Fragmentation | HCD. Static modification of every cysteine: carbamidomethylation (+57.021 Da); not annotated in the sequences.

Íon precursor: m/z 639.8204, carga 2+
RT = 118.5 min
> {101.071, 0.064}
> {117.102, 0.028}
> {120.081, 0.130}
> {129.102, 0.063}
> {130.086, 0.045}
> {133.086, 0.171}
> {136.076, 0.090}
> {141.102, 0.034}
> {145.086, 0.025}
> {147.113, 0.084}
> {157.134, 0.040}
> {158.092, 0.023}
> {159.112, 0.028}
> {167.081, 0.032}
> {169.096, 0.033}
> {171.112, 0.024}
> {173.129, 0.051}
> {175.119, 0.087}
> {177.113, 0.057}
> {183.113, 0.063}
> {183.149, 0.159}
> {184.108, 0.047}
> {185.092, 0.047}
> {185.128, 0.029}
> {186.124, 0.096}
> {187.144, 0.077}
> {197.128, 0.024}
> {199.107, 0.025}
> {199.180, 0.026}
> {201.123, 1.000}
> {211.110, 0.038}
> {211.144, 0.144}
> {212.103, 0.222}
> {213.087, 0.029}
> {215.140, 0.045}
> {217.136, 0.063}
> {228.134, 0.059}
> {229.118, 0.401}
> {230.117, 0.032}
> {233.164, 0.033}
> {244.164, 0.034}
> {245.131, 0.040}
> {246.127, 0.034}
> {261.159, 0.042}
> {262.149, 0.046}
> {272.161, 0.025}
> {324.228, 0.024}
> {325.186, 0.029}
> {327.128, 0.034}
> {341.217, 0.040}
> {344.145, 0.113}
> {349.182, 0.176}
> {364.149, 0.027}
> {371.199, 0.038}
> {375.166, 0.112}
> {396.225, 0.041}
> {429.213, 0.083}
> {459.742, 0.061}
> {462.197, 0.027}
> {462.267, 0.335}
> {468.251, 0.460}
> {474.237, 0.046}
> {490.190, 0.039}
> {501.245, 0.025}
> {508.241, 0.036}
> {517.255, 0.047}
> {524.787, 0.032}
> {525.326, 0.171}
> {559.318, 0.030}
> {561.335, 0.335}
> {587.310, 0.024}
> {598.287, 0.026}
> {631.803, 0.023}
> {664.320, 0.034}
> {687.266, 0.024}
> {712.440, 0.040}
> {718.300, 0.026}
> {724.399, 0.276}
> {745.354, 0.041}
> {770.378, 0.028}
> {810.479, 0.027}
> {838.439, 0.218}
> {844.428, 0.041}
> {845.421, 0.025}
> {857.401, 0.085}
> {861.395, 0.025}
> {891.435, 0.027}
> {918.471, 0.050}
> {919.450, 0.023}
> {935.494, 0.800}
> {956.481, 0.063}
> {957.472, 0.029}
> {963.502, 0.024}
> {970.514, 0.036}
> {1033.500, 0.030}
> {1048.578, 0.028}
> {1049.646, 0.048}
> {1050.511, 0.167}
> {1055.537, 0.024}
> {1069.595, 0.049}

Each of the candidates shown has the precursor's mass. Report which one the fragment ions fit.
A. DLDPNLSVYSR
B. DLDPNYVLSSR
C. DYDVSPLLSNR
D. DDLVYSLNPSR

Answer: B
The counts of b and y ions that match are 9 for A, 13 for B, 1 for C and 7 for D.

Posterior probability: 99%
Fragment matches: 201.123 a2; 935.494 y8; 468.251 y8++; 229.118 b2; 462.267 y4; 561.335 y5; 724.399 y6; 212.103 int(PN); 838.439 y7; 349.182 y3; 1050.511 y9; 344.145 b3; 375.166 int(PNY); 136.076 Y immonium; 175.119 y1; 459.742 y8-NH3++; 918.471 y8-NH3; 184.108 int(PN-CO); 517.255 y9-NH3++; 185.092 int(DP-CO); 262.149 y2; 474.237 int(PNYV); 490.190 int(DPNY); 211.110 b2-H2O; 327.128 int(DPN); 1033.500 y9-NH3; 213.087 int(DP); 718.300 b6; 158.092 y1-NH3